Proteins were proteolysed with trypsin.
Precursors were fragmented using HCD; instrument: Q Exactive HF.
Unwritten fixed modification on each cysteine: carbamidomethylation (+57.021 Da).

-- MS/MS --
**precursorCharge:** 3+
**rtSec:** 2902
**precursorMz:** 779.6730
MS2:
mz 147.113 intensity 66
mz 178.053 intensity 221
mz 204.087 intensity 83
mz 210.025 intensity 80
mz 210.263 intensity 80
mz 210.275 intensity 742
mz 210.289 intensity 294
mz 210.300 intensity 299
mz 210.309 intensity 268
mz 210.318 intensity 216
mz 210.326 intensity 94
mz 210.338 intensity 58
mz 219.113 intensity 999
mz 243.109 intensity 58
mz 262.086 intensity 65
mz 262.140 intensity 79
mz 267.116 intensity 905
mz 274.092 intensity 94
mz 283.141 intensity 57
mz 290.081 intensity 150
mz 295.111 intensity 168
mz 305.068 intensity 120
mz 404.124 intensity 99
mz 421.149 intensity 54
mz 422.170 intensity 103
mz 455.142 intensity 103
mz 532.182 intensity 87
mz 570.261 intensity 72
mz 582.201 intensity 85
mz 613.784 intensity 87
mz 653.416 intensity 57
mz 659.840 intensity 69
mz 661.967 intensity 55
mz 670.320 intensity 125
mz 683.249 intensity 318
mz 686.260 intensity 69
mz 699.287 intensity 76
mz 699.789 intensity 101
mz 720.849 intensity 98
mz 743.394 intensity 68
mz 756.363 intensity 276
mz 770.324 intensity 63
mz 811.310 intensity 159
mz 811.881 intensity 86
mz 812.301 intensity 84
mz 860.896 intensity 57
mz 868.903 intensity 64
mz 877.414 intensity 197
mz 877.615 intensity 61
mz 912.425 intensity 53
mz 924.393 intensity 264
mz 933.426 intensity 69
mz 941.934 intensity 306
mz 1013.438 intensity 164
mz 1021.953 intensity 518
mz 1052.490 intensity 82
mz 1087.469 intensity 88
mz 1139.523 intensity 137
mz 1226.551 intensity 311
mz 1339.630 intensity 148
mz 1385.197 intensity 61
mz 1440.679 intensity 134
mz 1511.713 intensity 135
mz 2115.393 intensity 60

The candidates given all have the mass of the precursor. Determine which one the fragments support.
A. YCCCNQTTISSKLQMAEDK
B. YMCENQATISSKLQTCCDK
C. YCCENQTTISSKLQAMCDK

(B)
Looking at matched b and y ions, we get 3 for A, 24 for B and 4 for C.

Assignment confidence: 99%
Annotation: 147.11 = y1+ | 262.14 = y2+ | 422.17 = y3+ | 582.20 = y4+ | 683.25 = y5+ | 811.31 = y6+ | 924.39 = y7+ | 1052.49 = y8+ | 1139.52 = y9+ | 570.26 = y9++ | 1226.55 = y10+ | 613.78 = y10++ | 1339.63 = y11+ | 670.32 = y11++ | 1440.68 = y12+ | 720.85 = y12++ | 1511.71 = y13+ | 756.36 = y13++ | 877.41 = y15++ | 941.93 = y16++ | 1021.95 = y17++ | 1087.47 = y18++ | 295.11 = b2+ | 455.14 = b3+ | 811.88 = y14-NH3++ | 868.90 = y15-NH3++ | 933.43 = y16-NH3++ | 1013.44 = y17-NH3++ | 267.12 = a2+ | 243.11 = int(NQ) | 262.09 = int(TC) | 290.08 = int(CE) | 404.12 = int(CEN) | 532.18 = int(CENQ)